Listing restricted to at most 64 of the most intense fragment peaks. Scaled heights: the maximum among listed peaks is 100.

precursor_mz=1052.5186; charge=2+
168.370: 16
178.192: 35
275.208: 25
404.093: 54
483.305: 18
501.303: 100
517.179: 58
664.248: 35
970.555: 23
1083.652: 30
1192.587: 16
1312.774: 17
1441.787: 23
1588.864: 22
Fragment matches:
ion	m/z
y2 +KK	275.208
y4 +PE	501.303
y8	970.555
y9 +L	1083.652
b3 +C(+39.99)EM	404.093
b4 +L	517.179
b5 +F	664.248
Top candidate: C(+39.99)EMLFEDLLLNEIPEKK
Confidence in the match: 0.40
Also possible: nothing close

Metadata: The biological source of the sample is Homo sapiens. Experimental condition: material: retinal pigment epithelium, organelle-enriched fraction; clinical group: no AMD (Minnesota Grading System stage 1). Proteolysis: trypsin. Acquisition instrument: Orbitrap Fusion Lumos.